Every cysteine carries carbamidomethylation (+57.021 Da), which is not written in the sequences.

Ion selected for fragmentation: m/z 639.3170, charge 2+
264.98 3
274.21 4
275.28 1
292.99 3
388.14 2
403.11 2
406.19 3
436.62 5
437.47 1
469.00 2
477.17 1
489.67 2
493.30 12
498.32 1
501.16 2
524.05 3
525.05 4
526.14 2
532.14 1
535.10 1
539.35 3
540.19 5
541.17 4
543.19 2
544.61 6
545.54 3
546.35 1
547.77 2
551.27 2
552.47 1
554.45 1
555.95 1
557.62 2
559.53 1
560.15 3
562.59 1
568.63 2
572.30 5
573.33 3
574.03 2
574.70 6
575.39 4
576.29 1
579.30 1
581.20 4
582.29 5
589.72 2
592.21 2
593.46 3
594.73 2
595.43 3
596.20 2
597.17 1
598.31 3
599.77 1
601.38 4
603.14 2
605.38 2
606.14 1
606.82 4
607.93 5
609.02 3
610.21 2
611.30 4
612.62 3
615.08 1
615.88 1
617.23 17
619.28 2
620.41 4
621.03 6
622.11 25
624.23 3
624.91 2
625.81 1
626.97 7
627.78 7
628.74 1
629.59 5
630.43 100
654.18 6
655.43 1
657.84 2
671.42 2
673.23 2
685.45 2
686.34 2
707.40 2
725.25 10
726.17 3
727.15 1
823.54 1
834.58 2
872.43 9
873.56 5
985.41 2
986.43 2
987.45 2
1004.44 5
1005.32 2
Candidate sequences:
#1 EYLFANHEVR: 99%
Calculated mass: 1276.6200 Da
Error: -0.5 ppm
Explained intensity: 40%
Cleavages seen: 7 of 9
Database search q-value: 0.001
Precursor neutral mass: 1276.619 Da
Peak identities:
a2 264.98
y2 274.21
b2 292.99
b3-H2O 388.14
y3 403.11
b3 406.19
y8²⁺ 493.30
y4 540.19
b5 624.23
parent-H2O²⁺ 630.43
y6 725.25
y6 13C 726.17
y7 872.43
y7 13C 873.56
b8 1004.44
b8 13C 1005.32

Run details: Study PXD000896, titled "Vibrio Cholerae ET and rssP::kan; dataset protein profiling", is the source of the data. The sample analysed here came from Vibrio cholerae. The sample: strain: N16961 (El Tor O1); material: culture supernatant; genotype: wild type; medium: LB broth; fraction: gel segment 10. Digestion enzyme: trypsin. Instrument: LTQ Orbitrap Velos. The fragment scans are low resolution (about ±0.5 m/z).